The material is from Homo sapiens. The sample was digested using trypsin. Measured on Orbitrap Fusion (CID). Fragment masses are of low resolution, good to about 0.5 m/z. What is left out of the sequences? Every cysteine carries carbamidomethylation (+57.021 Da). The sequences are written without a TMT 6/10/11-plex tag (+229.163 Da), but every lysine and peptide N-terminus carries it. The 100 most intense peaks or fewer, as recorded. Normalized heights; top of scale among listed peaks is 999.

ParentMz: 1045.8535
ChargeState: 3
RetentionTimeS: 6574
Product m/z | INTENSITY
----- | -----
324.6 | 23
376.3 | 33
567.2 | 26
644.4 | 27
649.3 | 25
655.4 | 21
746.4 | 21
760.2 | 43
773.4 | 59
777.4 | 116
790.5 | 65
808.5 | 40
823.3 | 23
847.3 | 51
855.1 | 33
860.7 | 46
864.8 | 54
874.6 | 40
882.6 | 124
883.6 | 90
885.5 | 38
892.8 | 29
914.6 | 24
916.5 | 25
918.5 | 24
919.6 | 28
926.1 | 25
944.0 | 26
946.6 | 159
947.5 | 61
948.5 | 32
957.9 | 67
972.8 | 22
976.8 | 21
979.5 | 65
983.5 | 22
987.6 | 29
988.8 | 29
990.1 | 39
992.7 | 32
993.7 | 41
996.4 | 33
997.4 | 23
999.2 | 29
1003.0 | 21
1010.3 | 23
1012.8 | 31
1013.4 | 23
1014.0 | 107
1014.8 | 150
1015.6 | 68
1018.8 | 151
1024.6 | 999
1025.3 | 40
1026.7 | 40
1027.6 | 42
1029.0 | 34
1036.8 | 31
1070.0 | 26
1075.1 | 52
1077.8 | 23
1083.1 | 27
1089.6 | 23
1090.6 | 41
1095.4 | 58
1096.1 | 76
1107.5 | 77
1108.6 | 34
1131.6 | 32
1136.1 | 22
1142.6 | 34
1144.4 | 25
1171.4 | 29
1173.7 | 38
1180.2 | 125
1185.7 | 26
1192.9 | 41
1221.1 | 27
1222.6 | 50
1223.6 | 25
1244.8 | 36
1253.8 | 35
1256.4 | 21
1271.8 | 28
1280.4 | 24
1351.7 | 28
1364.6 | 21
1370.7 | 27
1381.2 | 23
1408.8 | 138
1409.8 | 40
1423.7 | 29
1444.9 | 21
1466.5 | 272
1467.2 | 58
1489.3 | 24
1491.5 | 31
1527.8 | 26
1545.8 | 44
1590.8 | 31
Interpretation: SIM[+15.9949]AAAGVPVVEGYHGEDQSDQCLK - very strong
Elemental formula: C128[13C]8H217N33[15N]2O45S2; Calculated monoisotopic mass: 3134.5418 Da; Intensity explained: 24%; Cleavages seen: 12 of 24; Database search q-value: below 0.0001; Neutral mass: 3134.539 Da
Interpreted peaks: 376.3 -> y1, 777.4 -> y4, 979.5 -> y6, 1107.5 -> y7, 1222.6 -> y8, 1351.7 -> y9, 1408.8 -> y10, 1545.8 -> y11, 1173.7 -> y19^2, 790.5 -> b6, 946.6 -> b8, 1142.6 -> b10, 1370.7 -> b12, 1590.8 -> b14, 1014.8 -> b18^2, 1180.2 -> b21^2, 1089.6 -> y7-H2O, 1090.6 -> y7-NH3, 947.5 -> b8 M+1, 1108.6 -> y7 M+1